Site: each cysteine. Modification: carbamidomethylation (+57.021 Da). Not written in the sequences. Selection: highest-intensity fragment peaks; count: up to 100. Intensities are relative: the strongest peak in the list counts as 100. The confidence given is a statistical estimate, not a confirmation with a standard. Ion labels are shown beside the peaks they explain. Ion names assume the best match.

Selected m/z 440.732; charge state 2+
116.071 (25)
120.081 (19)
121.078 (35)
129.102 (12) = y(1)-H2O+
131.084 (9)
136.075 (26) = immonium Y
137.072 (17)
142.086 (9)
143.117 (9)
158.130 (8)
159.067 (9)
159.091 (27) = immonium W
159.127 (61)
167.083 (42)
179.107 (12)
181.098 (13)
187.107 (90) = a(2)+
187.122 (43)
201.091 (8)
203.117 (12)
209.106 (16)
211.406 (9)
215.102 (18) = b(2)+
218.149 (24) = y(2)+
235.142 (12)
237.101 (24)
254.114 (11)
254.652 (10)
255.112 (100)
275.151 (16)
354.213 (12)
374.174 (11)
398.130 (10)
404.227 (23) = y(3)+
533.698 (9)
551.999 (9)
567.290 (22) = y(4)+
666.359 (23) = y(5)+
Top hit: DVVYWAK - strong, 95%
Modifications: none
Chemical formula: C43H61N9O11
Monoisotopic mass: 879.4491 Da
Backbone bonds with an ion: 4 of 6
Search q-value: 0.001
Protein's organism: Physcomitrium patens

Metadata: Source organism: Physcomitrium patens. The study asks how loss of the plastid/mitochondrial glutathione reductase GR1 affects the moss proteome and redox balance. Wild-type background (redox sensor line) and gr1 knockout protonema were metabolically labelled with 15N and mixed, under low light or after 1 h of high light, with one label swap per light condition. Sample details: material: protonema; treatment: low light; mixed genotypes: wild type background (plastid roGFP2 sensor line) and gr1 knockout. Proteins were subjected to digestion with trypsin. Instrument: Q Exactive (fragmentation by HCD).